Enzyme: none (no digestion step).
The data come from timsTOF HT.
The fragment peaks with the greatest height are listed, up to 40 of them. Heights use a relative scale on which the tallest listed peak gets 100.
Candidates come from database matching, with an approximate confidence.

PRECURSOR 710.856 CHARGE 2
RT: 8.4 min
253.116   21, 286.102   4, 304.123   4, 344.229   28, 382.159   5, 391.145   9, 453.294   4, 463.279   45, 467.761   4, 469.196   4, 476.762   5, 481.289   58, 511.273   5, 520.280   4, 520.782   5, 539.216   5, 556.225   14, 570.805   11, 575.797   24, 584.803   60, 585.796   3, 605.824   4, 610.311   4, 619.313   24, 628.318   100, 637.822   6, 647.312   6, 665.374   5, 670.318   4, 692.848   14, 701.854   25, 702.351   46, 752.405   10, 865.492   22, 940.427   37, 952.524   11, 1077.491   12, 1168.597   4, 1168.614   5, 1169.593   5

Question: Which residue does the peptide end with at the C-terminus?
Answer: F = phenylalanine.

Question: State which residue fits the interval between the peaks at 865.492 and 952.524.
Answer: They sit 87.032 apart, and that matches serine (S) (residue mass 87.032).

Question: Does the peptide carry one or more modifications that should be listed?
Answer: Negative.

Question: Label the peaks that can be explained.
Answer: [(253.116, "y(2)"), (344.229, "b(3)"), (382.159, "y(3)"), (391.145, "internal SSES"), (453.294, "a(4)"), (463.279, "b(4)-H2O"), (467.761, "b(9)-H2O 2+"), (469.196, "y(4)"), (476.762, "b(9) 2+"), (481.289, "b(4)"), (511.273, "b(10)-H2O 2+"), (520.280, "b(10) 2+"), (520.782, "b(10) 2+ 13C"), (556.225, "y(5)"), (575.797, "b(11)-H2O 2+"), (584.803, "b(11) 2+"), (619.313, "b(12)-H2O 2+"), (628.318, "b(12) 2+"), (665.374, "b(6)"), (701.854, "prec-H2O 2+"), (702.351, "prec-NH3 2+"), (752.405, "b(7)"), (865.492, "b(8)"), (940.427, "y(9)"), (952.524, "b(9)"), (1077.491, "y(10)"), (1168.597, "b(11)"), (1169.593, "b(11) 13C")]

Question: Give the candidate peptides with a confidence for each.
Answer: KSKHPSSISSESF (99%)

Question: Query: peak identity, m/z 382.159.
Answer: For m/z 382.159, the assignment is y(3): the last 3 residues (ESF), charge 1+.

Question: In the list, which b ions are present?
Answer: b3, b4, b6, b7, b8, b9, b10, b11 and b12.

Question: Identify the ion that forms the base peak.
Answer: The ion at m/z 628.318 is b(12) 2+, corresponding to the first 12 residues (KSKHPSSISSES), charge 2+.

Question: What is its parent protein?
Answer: Seminal vesicle secretory protein 5 (Svs5, P30933), residues 67 to 79.